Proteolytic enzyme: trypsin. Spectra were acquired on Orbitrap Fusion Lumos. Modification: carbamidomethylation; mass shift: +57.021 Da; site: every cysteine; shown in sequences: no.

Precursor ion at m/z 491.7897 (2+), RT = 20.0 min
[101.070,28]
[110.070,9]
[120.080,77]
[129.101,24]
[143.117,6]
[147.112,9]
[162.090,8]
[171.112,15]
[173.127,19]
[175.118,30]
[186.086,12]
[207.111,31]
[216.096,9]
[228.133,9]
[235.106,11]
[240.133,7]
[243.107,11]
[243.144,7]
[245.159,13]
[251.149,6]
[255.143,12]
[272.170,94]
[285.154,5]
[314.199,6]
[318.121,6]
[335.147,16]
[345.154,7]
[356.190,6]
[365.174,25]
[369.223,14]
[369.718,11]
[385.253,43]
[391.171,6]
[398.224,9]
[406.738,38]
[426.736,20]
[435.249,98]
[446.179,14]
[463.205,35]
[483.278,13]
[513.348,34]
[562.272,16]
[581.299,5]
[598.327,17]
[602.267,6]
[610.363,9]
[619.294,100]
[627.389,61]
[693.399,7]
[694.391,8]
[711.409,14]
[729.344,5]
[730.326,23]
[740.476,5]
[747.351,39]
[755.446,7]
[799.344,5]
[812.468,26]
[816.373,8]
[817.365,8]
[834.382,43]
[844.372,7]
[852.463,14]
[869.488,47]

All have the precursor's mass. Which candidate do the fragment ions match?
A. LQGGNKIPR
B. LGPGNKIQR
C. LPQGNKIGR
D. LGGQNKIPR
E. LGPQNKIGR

Select D (LGGQNKIPR). Tally of matched b and y ions: 11 for A, 6 for B, 3 for C, 16 for D and 6 for E.

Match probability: 99%
Matched peaks: 175.118 y_1 | 272.170 y_2 | 385.253 y_3 | 513.348 y_4 | 627.389 y_5 | 314.199 y_5 2+ | 755.446 y_6 | 812.468 y_7 | 406.738 y_7 2+ | 869.488 y_8 | 435.249 y_8 2+ | 171.112 b_2 | 228.133 b_3 | 356.190 b_4 | 598.327 b_6 | 711.409 b_7 | 255.143 y_2-NH3 | 610.363 y_5-NH3 | 369.718 y_6-NH3 2+ | 398.224 y_7-NH3 2+ | 852.463 y_8-NH3 | 426.736 y_8-NH3 2+ | 581.299 b_6-NH3 | 693.399 b_7-H2O | 143.117 a_2 | 483.278 p-NH3 2+ | 186.086 int(GQ) | 243.107 int(QN) | 243.144 int(NK) | 101.070 immonium Q
Likely co-fragmented peptide: FSQGVQCR [z=2] - 235.106 b_2 | 335.147 y_2 | 463.205 y_3 | 562.272 y_4 | 619.294 y_5 | 747.351 y_6 | 834.382 y_7